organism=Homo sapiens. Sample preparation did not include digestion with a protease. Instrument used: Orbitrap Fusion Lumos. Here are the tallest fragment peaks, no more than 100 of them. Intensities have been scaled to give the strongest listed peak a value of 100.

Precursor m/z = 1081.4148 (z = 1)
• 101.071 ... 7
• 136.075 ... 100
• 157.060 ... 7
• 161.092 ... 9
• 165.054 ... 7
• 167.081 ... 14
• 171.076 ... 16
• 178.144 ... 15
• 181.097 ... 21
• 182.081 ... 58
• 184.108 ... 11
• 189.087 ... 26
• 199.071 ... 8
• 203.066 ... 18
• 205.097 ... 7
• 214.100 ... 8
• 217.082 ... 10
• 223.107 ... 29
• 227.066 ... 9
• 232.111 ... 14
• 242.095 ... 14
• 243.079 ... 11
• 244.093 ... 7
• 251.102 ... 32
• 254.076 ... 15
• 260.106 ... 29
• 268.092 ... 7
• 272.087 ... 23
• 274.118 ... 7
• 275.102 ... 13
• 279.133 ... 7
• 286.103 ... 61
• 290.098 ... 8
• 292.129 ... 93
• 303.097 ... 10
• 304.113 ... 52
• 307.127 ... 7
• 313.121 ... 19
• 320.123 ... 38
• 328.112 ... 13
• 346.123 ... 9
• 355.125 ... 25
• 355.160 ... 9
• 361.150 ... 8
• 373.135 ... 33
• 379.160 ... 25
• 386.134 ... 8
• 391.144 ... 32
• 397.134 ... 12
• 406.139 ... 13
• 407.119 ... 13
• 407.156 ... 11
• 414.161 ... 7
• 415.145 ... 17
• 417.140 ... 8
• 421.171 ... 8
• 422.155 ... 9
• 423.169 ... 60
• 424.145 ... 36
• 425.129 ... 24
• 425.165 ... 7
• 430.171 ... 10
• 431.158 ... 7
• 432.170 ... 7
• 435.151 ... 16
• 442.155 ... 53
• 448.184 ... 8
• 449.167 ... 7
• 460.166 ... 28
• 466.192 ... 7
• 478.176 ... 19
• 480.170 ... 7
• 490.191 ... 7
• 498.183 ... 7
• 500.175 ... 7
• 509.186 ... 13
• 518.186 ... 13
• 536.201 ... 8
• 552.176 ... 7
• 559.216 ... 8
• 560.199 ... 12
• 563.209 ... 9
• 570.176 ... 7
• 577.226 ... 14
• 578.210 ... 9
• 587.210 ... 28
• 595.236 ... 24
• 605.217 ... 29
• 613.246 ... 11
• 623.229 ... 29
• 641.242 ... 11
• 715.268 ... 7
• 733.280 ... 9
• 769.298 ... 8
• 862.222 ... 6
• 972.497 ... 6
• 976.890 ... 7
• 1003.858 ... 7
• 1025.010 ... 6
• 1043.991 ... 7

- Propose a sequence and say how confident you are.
  STDSSYQMY
Assignment confidence: high, 99%

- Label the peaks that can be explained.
  Q immonium at 101.071; Y immonium at 136.075; a2 at 161.092; y1 at 182.081; b2 at 189.087; int(DSS-H2O) at 272.087; int(DSS) at 290.098; b3 at 304.113; y2 at 313.121; int(SYQ-H2O) at 361.150; b4-H2O at 373.135; int(SYQ) at 379.160; b4 at 391.144; y3-H2O at 423.169; b5-H2O at 460.166; int(SSYQ) at 466.192; b5 at 478.176; y4-NH3 at 587.210; a6 at 613.246; b6-H2O at 623.229; b6 at 641.242; b7 at 769.298

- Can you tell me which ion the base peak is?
  m/z 136.075 is Y immonium: the immonium ion of tyrosine.